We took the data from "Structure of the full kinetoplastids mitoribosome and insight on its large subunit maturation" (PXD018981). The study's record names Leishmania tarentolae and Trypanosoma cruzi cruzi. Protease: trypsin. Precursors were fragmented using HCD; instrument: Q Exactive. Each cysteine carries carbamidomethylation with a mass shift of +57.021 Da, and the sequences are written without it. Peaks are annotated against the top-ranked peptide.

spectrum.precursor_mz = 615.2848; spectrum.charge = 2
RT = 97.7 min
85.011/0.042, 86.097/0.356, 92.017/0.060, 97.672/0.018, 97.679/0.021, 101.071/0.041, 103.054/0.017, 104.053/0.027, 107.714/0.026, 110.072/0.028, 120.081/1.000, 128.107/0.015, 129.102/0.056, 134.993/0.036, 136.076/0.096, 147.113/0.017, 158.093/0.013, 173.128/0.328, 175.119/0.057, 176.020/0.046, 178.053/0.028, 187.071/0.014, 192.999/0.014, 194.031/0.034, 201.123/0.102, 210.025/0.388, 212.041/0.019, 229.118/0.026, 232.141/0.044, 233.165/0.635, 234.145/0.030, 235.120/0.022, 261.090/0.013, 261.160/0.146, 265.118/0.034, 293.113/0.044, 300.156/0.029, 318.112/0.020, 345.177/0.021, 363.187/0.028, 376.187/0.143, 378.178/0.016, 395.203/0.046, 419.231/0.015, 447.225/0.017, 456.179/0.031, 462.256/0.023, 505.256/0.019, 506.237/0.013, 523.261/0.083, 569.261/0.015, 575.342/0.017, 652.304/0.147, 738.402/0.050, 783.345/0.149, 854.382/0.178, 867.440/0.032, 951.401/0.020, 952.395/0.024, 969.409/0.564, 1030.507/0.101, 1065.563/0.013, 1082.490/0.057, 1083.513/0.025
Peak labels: imm. L/I (86.097) | imm. Q (101.071) | imm. M (104.053) | imm. F (120.081) | imm. Y (136.076) | y1-NH3 (158.093) | y1 (175.119) | internal DA (187.071) | internal LD (229.118) | y2 (232.141) | a2 (233.165) | internal ME (261.090) | b2 (261.160) | internal LDA (300.156) | internal DAM (318.112) | b3 (376.187) | y3-NH3 (378.178) | y3 (395.203) | a4 (419.231) | b4 (447.225) | y4-NH3 (506.237) | y4 (523.261) | y5 (652.304) | y6 (783.345) | y7 (854.382) | y8-H2O (951.401) | y8 (969.409) | y9 (1082.490)
Candidates, best first:
* FLDAMEQYGR: confident
PTMs: none | Calculated monoisotopic mass: 1228.5547 Da | Precursor error: +0.3 ppm | Explained intensity: 69% | Backbone bonds with an ion: 9 of 9 | Neutral mass: 1228.555 Da | Stretches of unproven order: none
Probable second peptide in the scan: TVYEYLVESK, charge 2, m/z 615.82; its peaks: y1 (147.113) | b2 (201.123) | y2 (234.145) | y3 (363.187) | y4 (462.256) | y5 (575.342) | y6 (738.402) | y7 (867.440) | y8 (1030.507)